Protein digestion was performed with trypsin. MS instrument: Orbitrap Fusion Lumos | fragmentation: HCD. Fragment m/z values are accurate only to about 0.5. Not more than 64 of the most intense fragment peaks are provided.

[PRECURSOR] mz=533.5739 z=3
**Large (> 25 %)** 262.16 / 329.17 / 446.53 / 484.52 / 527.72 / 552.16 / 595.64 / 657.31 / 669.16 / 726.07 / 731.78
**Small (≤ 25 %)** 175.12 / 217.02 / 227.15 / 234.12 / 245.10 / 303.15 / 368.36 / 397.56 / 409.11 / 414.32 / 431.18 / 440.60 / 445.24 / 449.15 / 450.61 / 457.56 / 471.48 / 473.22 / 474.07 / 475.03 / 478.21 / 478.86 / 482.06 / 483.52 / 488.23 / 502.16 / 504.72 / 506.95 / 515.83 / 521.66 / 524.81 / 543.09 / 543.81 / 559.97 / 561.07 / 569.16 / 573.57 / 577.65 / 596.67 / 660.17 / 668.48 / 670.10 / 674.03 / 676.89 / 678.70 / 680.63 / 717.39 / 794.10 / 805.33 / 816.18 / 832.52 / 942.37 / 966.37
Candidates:
#1 FNFSHGDHPEQGAR [0.99]
Theoretical neutral mass: 1597.7022 Da | Share of listed intensity explained: 65% | Bond coverage: 10 of 13 | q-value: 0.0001 | Residues the ladder does not order: G6-D7, P9-E10, G12-A13
Peak identities:
175.12 → y1
303.15 → y3
431.18 → y4
657.31 → y6
329.17 → y6(2+)
966.37 → y9
483.52 → y9(2+)
552.16 → y10(2+)
595.64 → y11(2+)
669.16 → y12(2+)
446.53 → y12(3+)
726.07 → y13(2+)
484.52 → y13(3+)
262.16 → b2
409.11 → b3
805.33 → b7
942.37 → b8
245.10 → b2-NH3
478.21 → b4-H2O
234.12 → a2
527.72 → p-H2O(3+)